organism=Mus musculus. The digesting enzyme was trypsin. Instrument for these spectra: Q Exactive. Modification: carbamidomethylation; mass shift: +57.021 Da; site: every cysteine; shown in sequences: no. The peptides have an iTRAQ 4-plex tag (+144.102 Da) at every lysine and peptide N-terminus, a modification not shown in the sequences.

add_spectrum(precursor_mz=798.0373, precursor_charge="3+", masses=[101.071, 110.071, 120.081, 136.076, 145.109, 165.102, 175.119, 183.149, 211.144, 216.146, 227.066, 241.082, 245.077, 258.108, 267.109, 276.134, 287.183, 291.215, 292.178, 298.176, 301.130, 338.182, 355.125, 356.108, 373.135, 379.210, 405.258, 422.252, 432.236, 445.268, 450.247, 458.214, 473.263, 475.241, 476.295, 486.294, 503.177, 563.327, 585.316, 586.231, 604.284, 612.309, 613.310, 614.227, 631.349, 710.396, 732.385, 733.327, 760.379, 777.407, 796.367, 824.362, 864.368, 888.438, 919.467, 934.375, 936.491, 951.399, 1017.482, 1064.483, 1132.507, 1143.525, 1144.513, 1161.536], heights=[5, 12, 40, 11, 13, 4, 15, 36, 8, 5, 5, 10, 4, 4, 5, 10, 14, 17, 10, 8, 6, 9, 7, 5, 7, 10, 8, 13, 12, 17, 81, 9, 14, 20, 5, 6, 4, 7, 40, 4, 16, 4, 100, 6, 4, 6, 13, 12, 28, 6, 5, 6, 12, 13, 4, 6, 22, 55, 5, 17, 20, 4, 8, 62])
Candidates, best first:
#1 FSAYFQEDVPISMEEHYR, probability 99%
Elemental formula: C106[13C]3H154N25[15N]O33S
Calculated mass: 2391.0963 Da
Explained intensity: 81%
Backbone bonds with an ion: 17 of 17
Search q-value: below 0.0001
From protein: EF-hand domain-containing protein 1 (Efhc1, Q9D9T8)
Protein's organism: Mus musculus
Measured neutral mass: 2391.090 Da
Peak labels: y(1)+ 175.119, y(2)+ 338.182, y(3)+ 475.241, y(4)+ 604.284, y(5)+ 733.327, y(6)+ 864.368, y(7)+ 951.399, y(8)+ 1064.483, y(9)+ 1161.536, b(1)+ 292.178, b(2)+ 379.210, b(3)+ 450.247, b(4)+ 613.310, b(5)+ 760.379, b(6)+ 888.438, b(7)+ 1017.482, b(8)+ 1132.507, y(3)-NH3+ 458.214, y(7)-NH3+ 934.375, y(9)-H2O+ 1143.525, y(9)-NH3+ 1144.513, b(3)-H2O+ 432.236, a(3)+ 422.252, a(4)+ 585.316, a(5)+ 732.385, PI-CO internal 183.149, PI internal 211.144, ED-H2O internal 227.066, ED internal 245.077, QE internal 258.108, EH internal 267.109, FQ internal 276.134, PIS internal 298.176, HY internal 301.130, QED-H2O internal 355.125, QED internal 373.135, Imm-Q 101.071, Imm-H 110.071, Imm-F 120.081, Imm-Y 136.076, intact tag 145.109